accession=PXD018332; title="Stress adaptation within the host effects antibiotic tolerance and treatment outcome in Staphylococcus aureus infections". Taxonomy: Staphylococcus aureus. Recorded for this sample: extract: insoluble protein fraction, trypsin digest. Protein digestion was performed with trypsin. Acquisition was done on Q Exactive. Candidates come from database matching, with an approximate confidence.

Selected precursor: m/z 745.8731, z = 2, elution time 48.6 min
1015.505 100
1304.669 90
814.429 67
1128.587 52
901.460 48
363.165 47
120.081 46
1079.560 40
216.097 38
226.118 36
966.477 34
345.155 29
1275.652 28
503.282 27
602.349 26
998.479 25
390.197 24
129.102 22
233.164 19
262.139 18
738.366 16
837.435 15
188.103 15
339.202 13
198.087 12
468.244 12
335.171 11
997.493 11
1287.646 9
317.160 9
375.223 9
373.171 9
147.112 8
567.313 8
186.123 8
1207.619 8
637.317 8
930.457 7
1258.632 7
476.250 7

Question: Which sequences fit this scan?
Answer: NTFINSPDVLNEK
Certainty: 90%
Not ruled out: n/a

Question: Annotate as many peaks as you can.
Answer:
147.112	y1
390.197	y3
503.282	y4
602.349	y5
814.429	y7
901.460	y8
1015.505	y9
1128.587	y10
1275.652	y11
216.097	b2
363.165	b3
476.250	b4
129.102	y1-H2O
373.171	y3-NH3
997.493	y9-H2O
998.479	y9-NH3
1258.632	y11-NH3
198.087	b2-H2O
345.155	b3-H2O
188.103	a2
335.171	a3
120.081	imm(F)
Apparently also in the isolation window: GKPQIEVTFDIDK, 2+, precursor 745.40. Ions: b2 186.123, y2 262.139, y3 375.223, y5 637.317, y6 738.366, y7 837.435, y8 966.477, y9 1079.560, y10 1207.619, y11 1304.669